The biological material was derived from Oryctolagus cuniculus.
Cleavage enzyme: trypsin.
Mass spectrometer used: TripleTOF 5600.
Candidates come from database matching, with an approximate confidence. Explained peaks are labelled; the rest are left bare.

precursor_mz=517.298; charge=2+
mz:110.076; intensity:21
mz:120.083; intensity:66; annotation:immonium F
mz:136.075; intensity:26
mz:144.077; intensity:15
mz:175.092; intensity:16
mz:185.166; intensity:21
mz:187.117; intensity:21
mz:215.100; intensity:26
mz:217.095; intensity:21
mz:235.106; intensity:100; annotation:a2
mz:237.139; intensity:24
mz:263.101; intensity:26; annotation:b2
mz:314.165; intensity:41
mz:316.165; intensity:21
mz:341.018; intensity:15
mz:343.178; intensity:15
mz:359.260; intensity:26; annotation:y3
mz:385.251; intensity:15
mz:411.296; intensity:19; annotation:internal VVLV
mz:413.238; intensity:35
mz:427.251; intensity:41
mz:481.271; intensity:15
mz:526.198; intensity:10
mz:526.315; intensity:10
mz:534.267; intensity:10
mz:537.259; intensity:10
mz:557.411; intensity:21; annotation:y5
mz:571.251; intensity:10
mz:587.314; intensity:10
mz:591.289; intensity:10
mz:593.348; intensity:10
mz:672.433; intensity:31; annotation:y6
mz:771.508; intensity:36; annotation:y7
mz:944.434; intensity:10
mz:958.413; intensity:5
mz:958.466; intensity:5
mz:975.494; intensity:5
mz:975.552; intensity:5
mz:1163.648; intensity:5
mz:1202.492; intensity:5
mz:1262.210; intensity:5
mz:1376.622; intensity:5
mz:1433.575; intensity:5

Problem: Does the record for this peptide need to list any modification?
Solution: No modification to report.

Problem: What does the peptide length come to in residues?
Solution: It contains 9 residues.

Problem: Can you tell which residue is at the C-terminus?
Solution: Lysine, symbol K.

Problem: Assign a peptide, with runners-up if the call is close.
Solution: DFVDVVLVK
Reliability: fairly confident

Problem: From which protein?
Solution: StAR-related lipid transfer protein 5 (STARD5, G1SZ73), residues 107 to 115.

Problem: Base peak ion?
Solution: You are looking at a2 at m/z 235.106, which corresponds to the first 2 residues (DF), charge 1+, minus CO.